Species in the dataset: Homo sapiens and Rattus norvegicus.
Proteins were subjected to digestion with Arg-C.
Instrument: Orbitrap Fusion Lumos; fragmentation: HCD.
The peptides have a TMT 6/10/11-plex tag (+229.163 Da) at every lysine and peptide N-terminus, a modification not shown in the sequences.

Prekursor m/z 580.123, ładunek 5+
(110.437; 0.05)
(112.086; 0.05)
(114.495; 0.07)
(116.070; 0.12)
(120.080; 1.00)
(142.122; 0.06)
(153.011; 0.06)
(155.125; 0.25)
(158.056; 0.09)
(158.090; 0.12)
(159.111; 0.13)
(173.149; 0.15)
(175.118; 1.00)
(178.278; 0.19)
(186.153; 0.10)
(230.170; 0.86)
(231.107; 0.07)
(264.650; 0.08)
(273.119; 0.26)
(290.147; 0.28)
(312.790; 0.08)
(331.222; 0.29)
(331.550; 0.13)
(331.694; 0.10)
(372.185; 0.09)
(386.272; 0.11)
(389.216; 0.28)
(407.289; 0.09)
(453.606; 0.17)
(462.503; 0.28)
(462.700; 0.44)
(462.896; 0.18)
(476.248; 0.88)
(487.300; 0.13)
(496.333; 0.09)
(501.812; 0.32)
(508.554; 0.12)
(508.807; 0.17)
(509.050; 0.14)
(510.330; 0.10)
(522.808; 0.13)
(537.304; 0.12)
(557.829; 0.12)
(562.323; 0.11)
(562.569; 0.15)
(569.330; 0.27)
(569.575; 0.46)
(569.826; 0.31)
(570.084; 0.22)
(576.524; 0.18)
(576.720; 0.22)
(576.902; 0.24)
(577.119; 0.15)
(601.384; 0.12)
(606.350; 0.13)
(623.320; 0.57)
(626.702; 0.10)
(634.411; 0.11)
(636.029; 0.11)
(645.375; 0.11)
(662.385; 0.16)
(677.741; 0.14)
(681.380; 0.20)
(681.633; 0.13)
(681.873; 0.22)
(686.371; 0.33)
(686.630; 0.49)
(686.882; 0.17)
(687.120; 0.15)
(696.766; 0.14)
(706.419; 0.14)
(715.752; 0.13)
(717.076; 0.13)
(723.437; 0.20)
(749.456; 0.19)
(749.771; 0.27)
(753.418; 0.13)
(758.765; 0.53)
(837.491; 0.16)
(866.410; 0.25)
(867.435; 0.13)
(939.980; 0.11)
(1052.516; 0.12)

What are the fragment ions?
y1 +R 175.118; y2 +D 290.147; y3 +V 389.216; y4 +S 476.248; y5 +F 623.320; y8 +GGE 866.410; b1 +R 386.272; b3 +FE 662.385; b3(2+) 331.694; b4(2+) +K 510.330; b7(3+) +PLE 453.606; b11(3+) 677.741; b13(3+) +GG 715.752; b14(3+) +E 758.765; y1-NH3 158.090; y2-NH3 273.119; y3-NH3 372.185; b4-NH3(2+) 501.812; precursor-H2O(5+) 576.524; precursor-NH3(5+) 576.720; R-NH3 immonium 112.086; F immonium 120.080; cleaved tag 230.170

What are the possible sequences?
RFEKPLEEKGEGGEFSVDR
Confidence: 0.99

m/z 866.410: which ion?
That peak, m/z 866.410, is y8: the last 8 residues (GGEFSVDR), charge 1+.

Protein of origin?
SERPINE1 mRNA-binding protein 1 (SERBP1, Q8NC51, Homo sapiens), residues 137 to 155; the same sequence is also encoded elsewhere (other genes: 1).

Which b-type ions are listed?
b1, b3, b4, b7, b11, b13 and b14.

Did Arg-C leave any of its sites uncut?
1, on the C-terminal side of R1.